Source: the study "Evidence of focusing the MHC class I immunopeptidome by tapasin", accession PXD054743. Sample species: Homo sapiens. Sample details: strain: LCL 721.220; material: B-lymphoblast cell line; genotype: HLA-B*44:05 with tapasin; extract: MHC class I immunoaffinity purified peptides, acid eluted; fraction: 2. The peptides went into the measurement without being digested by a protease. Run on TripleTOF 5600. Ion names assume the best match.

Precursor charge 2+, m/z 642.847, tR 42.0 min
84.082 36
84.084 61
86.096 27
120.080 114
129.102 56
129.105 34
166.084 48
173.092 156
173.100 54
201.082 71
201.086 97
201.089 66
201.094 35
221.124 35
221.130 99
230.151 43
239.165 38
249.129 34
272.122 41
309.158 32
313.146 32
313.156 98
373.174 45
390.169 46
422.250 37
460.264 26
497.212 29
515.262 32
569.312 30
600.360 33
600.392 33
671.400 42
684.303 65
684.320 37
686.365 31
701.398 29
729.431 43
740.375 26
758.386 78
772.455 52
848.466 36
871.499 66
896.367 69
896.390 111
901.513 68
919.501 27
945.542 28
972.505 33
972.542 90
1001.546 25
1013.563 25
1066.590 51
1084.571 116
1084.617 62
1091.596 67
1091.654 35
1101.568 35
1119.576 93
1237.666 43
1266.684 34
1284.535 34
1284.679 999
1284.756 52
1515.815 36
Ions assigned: {"y1 +F": 166.084, "y2 +F": 313.156, "y8": 1013.563, "y9 +A": 1084.617, "b2 +AE": 201.086, "b3 +A": 272.122, "b4 +T": 373.174, "b8": 871.499, "b9 +T": 972.542, "y9-H2O": 1066.590, "a2": 173.092, "imm K-NH3": 84.082, "imm L/I": 86.096, "imm F": 120.080}
Peptide matches:
1) AEATKKEITFF, probability 0.99
PTMs: none
Molecular formula: C60H93N13O18
Matched intensity: 22%
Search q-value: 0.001
Protein's organism: Homo sapiens